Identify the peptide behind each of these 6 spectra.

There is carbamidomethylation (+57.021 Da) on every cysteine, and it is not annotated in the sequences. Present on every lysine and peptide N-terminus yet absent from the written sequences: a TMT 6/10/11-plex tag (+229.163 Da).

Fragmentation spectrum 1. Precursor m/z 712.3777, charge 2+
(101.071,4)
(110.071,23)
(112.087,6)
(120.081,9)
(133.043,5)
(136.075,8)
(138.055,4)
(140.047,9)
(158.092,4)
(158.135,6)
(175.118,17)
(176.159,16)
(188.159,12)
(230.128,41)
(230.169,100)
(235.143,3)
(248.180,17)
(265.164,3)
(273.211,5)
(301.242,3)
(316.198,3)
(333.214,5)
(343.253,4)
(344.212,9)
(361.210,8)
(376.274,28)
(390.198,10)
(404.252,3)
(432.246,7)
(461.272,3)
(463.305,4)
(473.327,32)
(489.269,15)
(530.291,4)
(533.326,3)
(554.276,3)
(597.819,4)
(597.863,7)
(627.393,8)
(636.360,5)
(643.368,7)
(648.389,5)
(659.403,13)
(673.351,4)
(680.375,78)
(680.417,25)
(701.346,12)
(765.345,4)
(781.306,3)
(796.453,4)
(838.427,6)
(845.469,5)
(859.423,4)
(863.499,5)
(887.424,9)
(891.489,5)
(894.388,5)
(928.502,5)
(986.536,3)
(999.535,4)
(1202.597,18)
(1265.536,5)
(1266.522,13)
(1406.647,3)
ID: MAM[+15.9949]GEWPK (0.90)
Mass error: +0.2 ppm
Measured neutral mass: 1422.741 Da
Order not shown by the fragments: G4-E5
Fragment matches:
(101.071,4) = ?
(110.071,23) = ?
(112.087,6) = ?
(120.081,9) = ?
(133.043,5) = ?
(136.075,8) = ?
(138.055,4) = ?
(140.047,9) = ?
(158.092,4) = ?
(158.135,6) = ?
(175.118,17) = ?
(176.159,16) = ?
(188.159,12) = ?
(230.128,41) = ?
(230.169,100) = whole tag
(235.143,3) = ?
(248.180,17) = ?
(265.164,3) = ?
(273.211,5) = ?
(301.242,3) = ?
(316.198,3) = ?
(333.214,5) = a(1)
(343.253,4) = ?
(344.212,9) = ?
(361.210,8) = b(1)
(376.274,28) = y(1)
(390.198,10) = ?
(404.252,3) = a(2)
(432.246,7) = b(2)
(461.272,3) = ?
(463.305,4) = ?
(473.327,32) = y(2)
(489.269,15) = ?
(530.291,4) = ?
(533.326,3) = ?
(554.276,3) = ?
(597.819,4) = ?
(597.863,7) = ?
(627.393,8) = ?
(636.360,5) = ?
(643.368,7) = ?
(648.389,5) = ?
(659.403,13) = y(3)
(673.351,4) = ?
(680.375,78) = p-CH4SO^2
(680.417,25) = ?
(701.346,12) = b(5)-CH4SO
(765.345,4) = b(5)
(781.306,3) = ?
(796.453,4) = ?
(838.427,6) = ?
(845.469,5) = y(5)
(859.423,4) = ?
(863.499,5) = ?
(887.424,9) = b(6)-CH4SO
(891.489,5) = ?
(894.388,5) = ?
(928.502,5) = y(6)-CH4SO
(986.536,3) = ?
(999.535,4) = ?
(1202.597,18) = ?
(1265.536,5) = ?
(1266.522,13) = ?
(1406.647,3) = ?

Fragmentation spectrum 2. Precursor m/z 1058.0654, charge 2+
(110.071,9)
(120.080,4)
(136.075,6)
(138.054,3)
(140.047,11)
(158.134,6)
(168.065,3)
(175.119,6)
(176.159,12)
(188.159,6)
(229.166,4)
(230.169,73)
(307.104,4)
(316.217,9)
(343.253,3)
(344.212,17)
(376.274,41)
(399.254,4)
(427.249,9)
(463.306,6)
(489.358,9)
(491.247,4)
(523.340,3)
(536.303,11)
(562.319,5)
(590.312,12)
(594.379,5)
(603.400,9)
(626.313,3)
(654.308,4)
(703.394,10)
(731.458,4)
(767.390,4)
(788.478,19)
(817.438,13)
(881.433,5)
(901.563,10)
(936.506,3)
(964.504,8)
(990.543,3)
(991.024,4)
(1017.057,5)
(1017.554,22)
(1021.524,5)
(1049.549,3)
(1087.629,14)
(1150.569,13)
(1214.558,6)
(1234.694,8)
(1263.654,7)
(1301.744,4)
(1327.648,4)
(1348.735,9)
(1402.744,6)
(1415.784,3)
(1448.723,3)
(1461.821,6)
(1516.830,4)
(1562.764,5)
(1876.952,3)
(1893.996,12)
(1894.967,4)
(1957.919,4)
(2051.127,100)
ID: NM[+15.9949]YLNFGEIGQNIK (0.99)
Mass error: -3.5 ppm
Measured neutral mass: 2114.116 Da
Order not shown by the fragments: G7-E8
Fragment matches:
(110.071,9) = ?
(120.080,4) = immonium F
(136.075,6) = immonium Y
(138.054,3) = ?
(140.047,11) = ?
(158.134,6) = ?
(168.065,3) = ?
(175.119,6) = ?
(176.159,12) = ?
(188.159,6) = ?
(229.166,4) = ?
(230.169,73) = whole tag
(307.104,4) = ?
(316.217,9) = a(1)
(343.253,3) = ?
(344.212,17) = b(1)
(376.274,41) = y(1)
(399.254,4) = ?
(427.249,9) = b(2)-CH4SO
(463.306,6) = ?
(489.358,9) = y(2)
(491.247,4) = b(2)
(523.340,3) = ?
(536.303,11) = ?
(562.319,5) = ?
(590.312,12) = b(3)-CH4SO
(594.379,5) = ?
(603.400,9) = y(3)
(626.313,3) = a(3)
(654.308,4) = b(3)
(703.394,10) = b(4)-CH4SO
(731.458,4) = y(4)
(767.390,4) = b(4)
(788.478,19) = y(5)
(817.438,13) = b(5)-CH4SO
(881.433,5) = b(5)
(901.563,10) = y(6)
(936.506,3) = ?
(964.504,8) = b(6)-CH4SO
(990.543,3) = ?
(991.024,4) = ?
(1017.057,5) = ?
(1017.554,22) = ?
(1021.524,5) = b(7)-CH4SO
(1049.549,3) = p-NH3^2
(1087.629,14) = y(8)
(1150.569,13) = b(8)-CH4SO
(1214.558,6) = b(8)
(1234.694,8) = y(9)
(1263.654,7) = b(9)-CH4SO
(1301.744,4) = ?
(1327.648,4) = b(9)
(1348.735,9) = y(10)
(1402.744,6) = ?
(1415.784,3) = ?
(1448.723,3) = b(11)-CH4SO
(1461.821,6) = y(11)
(1516.830,4) = ?
(1562.764,5) = b(12)-CH4SO
(1876.952,3) = ?
(1893.996,12) = ?
(1894.967,4) = ?
(1957.919,4) = ?
(2051.127,100) = ?

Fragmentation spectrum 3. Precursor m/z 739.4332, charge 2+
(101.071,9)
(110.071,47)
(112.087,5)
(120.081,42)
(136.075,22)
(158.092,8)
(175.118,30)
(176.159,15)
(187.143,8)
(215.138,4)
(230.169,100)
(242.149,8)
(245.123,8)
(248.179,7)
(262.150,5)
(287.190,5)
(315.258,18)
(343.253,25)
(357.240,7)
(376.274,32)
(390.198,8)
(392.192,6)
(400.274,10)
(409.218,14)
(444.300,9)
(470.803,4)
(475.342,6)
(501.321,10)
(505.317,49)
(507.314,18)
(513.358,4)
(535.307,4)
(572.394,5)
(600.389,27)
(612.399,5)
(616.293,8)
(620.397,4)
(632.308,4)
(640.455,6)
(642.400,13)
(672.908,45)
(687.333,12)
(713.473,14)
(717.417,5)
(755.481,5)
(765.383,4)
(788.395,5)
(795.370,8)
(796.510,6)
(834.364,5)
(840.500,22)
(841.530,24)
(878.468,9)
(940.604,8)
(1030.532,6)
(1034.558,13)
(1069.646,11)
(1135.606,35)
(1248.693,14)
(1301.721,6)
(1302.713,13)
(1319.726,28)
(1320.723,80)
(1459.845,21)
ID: LTGVLQVEFSR (0.99)
Mass error: +1.0 ppm
Measured neutral mass: 1476.852 Da
Order not shown by the fragments: none
Fragment matches:
(101.071,9) = immonium Q
(110.071,47) = ?
(112.087,5) = immonium R-NH3
(120.081,42) = immonium F
(136.075,22) = ?
(158.092,8) = y(1)-NH3
(175.118,30) = y(1)
(176.159,15) = ?
(187.143,8) = ?
(215.138,4) = ?
(230.169,100) = whole tag
(242.149,8) = ?
(245.123,8) = y(2)-NH3
(248.179,7) = ?
(262.150,5) = y(2)
(287.190,5) = ?
(315.258,18) = a(1)
(343.253,25) = b(1)
(357.240,7) = ?
(376.274,32) = ?
(390.198,8) = ?
(392.192,6) = y(3)-NH3
(400.274,10) = ?
(409.218,14) = y(3)
(444.300,9) = b(2)
(470.803,4) = ?
(475.342,6) = ?
(501.321,10) = b(3)
(505.317,49) = ?
(507.314,18) = ?
(513.358,4) = ?
(535.307,4) = ?
(572.394,5) = a(4)
(600.389,27) = b(4)
(612.399,5) = ?
(616.293,8) = ?
(620.397,4) = ?
(632.308,4) = ?
(640.455,6) = ?
(642.400,13) = ?
(672.908,45) = ?
(687.333,12) = ?
(713.473,14) = b(5)
(717.417,5) = ?
(755.481,5) = ?
(765.383,4) = y(6)
(788.395,5) = ?
(795.370,8) = ?
(796.510,6) = ?
(834.364,5) = ?
(840.500,22) = ?
(841.530,24) = b(6)
(878.468,9) = y(7)
(940.604,8) = b(7)
(1030.532,6) = ?
(1034.558,13) = y(9)
(1069.646,11) = b(8)
(1135.606,35) = y(10)
(1248.693,14) = ?
(1301.721,6) = ?
(1302.713,13) = ?
(1319.726,28) = ?
(1320.723,80) = ?
(1459.845,21) = ?

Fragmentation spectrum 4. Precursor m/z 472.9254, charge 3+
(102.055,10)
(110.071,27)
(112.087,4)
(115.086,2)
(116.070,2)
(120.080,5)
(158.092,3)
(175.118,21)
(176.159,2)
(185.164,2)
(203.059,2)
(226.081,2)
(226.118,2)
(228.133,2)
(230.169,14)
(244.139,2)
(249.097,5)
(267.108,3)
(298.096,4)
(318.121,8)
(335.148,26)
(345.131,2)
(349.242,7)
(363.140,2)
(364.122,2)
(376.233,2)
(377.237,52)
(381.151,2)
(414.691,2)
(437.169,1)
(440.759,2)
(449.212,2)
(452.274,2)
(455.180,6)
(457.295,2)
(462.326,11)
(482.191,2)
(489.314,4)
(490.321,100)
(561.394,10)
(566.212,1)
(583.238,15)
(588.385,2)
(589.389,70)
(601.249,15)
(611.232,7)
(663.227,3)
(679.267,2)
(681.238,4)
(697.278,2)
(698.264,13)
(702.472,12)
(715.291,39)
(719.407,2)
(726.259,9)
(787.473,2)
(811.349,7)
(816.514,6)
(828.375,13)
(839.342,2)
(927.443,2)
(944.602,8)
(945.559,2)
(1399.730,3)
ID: FLVLNEHCR (0.99)
Mass error: -0.2 ppm
Measured neutral mass: 1415.754 Da
Order not shown by the fragments: none
Fragment matches:
(102.055,10) = immonium E
(110.071,27) = immonium H
(112.087,4) = immonium R-NH3
(115.086,2) = ?
(116.070,2) = ?
(120.080,5) = immonium F
(158.092,3) = y(1)-NH3
(175.118,21) = y(1)
(176.159,2) = ?
(185.164,2) = ?
(203.059,2) = ?
(226.081,2) = ?
(226.118,2) = ?
(228.133,2) = int. LN
(230.169,14) = whole tag
(244.139,2) = ?
(249.097,5) = int. EH-H2O
(267.108,3) = int. EH
(298.096,4) = int. HC
(318.121,8) = y(2)-NH3
(335.148,26) = y(2)
(345.131,2) = ?
(349.242,7) = a(1)
(363.140,2) = int. NEH-H2O
(364.122,2) = ?
(376.233,2) = ?
(377.237,52) = b(1)
(381.151,2) = int. NEH
(414.691,2) = y(6)^2
(437.169,1) = ?
(440.759,2) = ?
(449.212,2) = ?
(452.274,2) = ?
(455.180,6) = y(3)-NH3
(457.295,2) = ?
(462.326,11) = a(2)
(482.191,2) = ?
(489.314,4) = ?
(490.321,100) = b(2)
(561.394,10) = a(3)
(566.212,1) = ?
(583.238,15) = y(4)-H2O
(588.385,2) = ?
(589.389,70) = b(3)
(601.249,15) = y(4)
(611.232,7) = ?
(663.227,3) = ?
(679.267,2) = ?
(681.238,4) = ?
(697.278,2) = y(5)-H2O
(698.264,13) = y(5)-NH3
(702.472,12) = b(4)
(715.291,39) = y(5)
(719.407,2) = ?
(726.259,9) = ?
(787.473,2) = ?
(811.349,7) = y(6)-NH3
(816.514,6) = b(5)
(828.375,13) = y(6)
(839.342,2) = ?
(927.443,2) = y(7)
(944.602,8) = ?
(945.559,2) = b(6)
(1399.730,3) = ?

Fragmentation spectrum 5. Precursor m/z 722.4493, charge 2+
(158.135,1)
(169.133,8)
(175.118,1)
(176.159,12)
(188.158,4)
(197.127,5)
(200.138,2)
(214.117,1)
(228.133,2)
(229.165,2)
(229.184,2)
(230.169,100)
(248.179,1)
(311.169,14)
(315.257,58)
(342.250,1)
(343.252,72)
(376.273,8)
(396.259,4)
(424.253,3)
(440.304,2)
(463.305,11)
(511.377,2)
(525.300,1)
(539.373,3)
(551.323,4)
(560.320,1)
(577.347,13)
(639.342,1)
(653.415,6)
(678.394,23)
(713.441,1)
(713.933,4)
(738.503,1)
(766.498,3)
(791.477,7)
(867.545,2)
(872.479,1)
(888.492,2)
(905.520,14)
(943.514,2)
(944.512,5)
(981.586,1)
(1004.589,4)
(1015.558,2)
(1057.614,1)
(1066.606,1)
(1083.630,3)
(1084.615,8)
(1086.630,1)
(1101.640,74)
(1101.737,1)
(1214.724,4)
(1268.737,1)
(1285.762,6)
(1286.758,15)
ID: IPVNITNSK (0.99)
Mass error: -1.5 ppm
Measured neutral mass: 1442.884 Da
Order not shown by the fragments: none
Fragment matches:
(158.135,1) = ?
(169.133,8) = int. PV-CO
(175.118,1) = ?
(176.159,12) = ?
(188.158,4) = ?
(197.127,5) = int. PV
(200.138,2) = int. NI-CO
(214.117,1) = int. VN
(228.133,2) = int. NI
(229.165,2) = ?
(229.184,2) = ?
(230.169,100) = whole tag
(248.179,1) = ?
(311.169,14) = int. PVN
(315.257,58) = a(1)
(342.250,1) = ?
(343.252,72) = b(1)
(376.273,8) = y(1)
(396.259,4) = ?
(424.253,3) = int. PVNI
(440.304,2) = b(2)
(463.305,11) = y(2)
(511.377,2) = a(3)
(525.300,1) = int. PVNIT
(539.373,3) = b(3)
(551.323,4) = y(8)^2
(560.320,1) = y(3)-NH3
(577.347,13) = y(3)
(639.342,1) = int. PVNITN
(653.415,6) = b(4)
(678.394,23) = y(4)
(713.441,1) = p-H2O^2
(713.933,4) = p-NH3^2
(738.503,1) = a(5)
(766.498,3) = b(5)
(791.477,7) = y(5)
(867.545,2) = b(6)
(872.479,1) = ?
(888.492,2) = y(6)-NH3
(905.520,14) = y(6)
(943.514,2) = ?
(944.512,5) = ?
(981.586,1) = b(7)
(1004.589,4) = y(7)
(1015.558,2) = ?
(1057.614,1) = ?
(1066.606,1) = ?
(1083.630,3) = y(8)-H2O
(1084.615,8) = y(8)-NH3
(1086.630,1) = ?
(1101.640,74) = y(8)
(1101.737,1) = ?
(1214.724,4) = ?
(1268.737,1) = ?
(1285.762,6) = ?
(1286.758,15) = ?

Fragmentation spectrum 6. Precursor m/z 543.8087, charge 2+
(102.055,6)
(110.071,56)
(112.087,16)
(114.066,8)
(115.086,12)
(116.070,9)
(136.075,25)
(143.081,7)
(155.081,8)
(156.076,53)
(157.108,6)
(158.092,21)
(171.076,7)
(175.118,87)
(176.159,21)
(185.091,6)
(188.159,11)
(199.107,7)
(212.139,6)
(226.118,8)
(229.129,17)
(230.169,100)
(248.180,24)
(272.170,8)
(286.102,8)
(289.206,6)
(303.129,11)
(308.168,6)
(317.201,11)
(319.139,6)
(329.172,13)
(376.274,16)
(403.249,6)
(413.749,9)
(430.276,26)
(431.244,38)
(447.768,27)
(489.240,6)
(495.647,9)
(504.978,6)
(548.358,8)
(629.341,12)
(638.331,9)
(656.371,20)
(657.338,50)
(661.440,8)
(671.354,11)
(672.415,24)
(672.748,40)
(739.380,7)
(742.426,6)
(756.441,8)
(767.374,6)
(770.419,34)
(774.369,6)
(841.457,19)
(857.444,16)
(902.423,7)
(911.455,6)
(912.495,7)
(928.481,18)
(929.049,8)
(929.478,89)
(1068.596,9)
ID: SNPELAAR (0.98)
Mass error: -0.3 ppm
Measured neutral mass: 1085.603 Da
Order not shown by the fragments: P3-E4
Fragment matches:
(102.055,6) = immonium E
(110.071,56) = ?
(112.087,16) = immonium R-NH3
(114.066,8) = ?
(115.086,12) = ?
(116.070,9) = ?
(136.075,25) = ?
(143.081,7) = ?
(155.081,8) = ?
(156.076,53) = ?
(157.108,6) = y(1)-H2O
(158.092,21) = y(1)-NH3
(171.076,7) = ?
(175.118,87) = y(1)
(176.159,21) = ?
(185.091,6) = ?
(188.159,11) = ?
(199.107,7) = ?
(212.139,6) = ?
(226.118,8) = ?
(229.129,17) = y(2)-NH3
(230.169,100) = whole tag
(248.180,24) = ?
(272.170,8) = ?
(286.102,8) = ?
(289.206,6) = a(1)
(303.129,11) = ?
(308.168,6) = ?
(317.201,11) = b(1)
(319.139,6) = ?
(329.172,13) = ?
(376.274,16) = ?
(403.249,6) = a(2)
(413.749,9) = ?
(430.276,26) = y(4)
(431.244,38) = b(2)
(447.768,27) = ?
(489.240,6) = ?
(495.647,9) = ?
(504.978,6) = ?
(548.358,8) = ?
(629.341,12) = a(4)
(638.331,9) = ?
(656.371,20) = y(6)
(657.338,50) = b(4)
(661.440,8) = ?
(671.354,11) = ?
(672.415,24) = ?
(672.748,40) = ?
(739.380,7) = ?
(742.426,6) = a(5)
(756.441,8) = ?
(767.374,6) = ?
(770.419,34) = b(5)
(774.369,6) = ?
(841.457,19) = b(6)
(857.444,16) = ?
(902.423,7) = ?
(911.455,6) = ?
(912.495,7) = b(7)
(928.481,18) = ?
(929.049,8) = ?
(929.478,89) = ?
(1068.596,9) = ?

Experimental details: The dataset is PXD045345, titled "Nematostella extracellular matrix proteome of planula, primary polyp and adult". Sampled organism(s): Nematostella vectensis. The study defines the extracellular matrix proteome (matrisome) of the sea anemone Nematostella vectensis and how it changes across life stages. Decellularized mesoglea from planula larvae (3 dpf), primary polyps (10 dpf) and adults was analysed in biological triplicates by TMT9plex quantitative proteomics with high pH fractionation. enzyme=trypsin. What were the spectra measured on? Q Exactive.